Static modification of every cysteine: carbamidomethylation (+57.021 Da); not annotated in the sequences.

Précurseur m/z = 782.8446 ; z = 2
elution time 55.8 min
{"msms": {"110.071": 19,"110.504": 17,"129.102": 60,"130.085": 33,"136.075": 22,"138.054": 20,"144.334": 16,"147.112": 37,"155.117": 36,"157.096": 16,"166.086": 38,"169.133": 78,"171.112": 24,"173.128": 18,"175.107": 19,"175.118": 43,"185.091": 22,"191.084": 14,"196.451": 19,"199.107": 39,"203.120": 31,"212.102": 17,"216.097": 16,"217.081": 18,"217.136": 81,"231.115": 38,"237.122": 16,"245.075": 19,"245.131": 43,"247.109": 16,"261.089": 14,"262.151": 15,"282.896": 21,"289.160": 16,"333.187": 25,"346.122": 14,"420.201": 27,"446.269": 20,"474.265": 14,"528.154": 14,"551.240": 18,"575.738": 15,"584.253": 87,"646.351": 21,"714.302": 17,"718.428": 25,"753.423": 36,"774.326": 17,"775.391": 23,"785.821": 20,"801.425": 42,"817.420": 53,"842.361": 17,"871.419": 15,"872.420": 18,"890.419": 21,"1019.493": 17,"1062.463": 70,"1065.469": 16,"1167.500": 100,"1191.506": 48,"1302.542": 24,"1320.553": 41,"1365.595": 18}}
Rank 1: LMEEGDDEAELASR
Confidence in the match: very strong
Mods: none
Formula: C62H101N17O28S
Theoretical neutral mass: 1563.6723 Da
Matched intensity: 27%
Cleavages seen: 10 of 13
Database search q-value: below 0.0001
Observed mass: 1563.675 Da
Annotation:
m/z 175.12: y1
m/z 217.14: a2
m/z 245.13: b2
m/z 262.15: y2
m/z 333.19: y3
m/z 446.27: y4
m/z 646.35: y6
m/z 774.33: precursor-NH3²⁺
m/z 775.39: y7
m/z 890.42: y8
m/z 1062.46: y10
m/z 1191.51: y11
m/z 1302.54: y12-H2O
m/z 1320.55: y12

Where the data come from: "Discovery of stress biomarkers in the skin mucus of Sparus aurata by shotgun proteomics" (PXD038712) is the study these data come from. The sample derives from Sparus aurata. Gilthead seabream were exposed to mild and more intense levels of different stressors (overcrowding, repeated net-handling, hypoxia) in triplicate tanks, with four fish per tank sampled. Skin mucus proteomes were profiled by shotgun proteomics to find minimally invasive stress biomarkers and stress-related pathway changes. enzyme=trypsin. Source instrument: Q Exactive.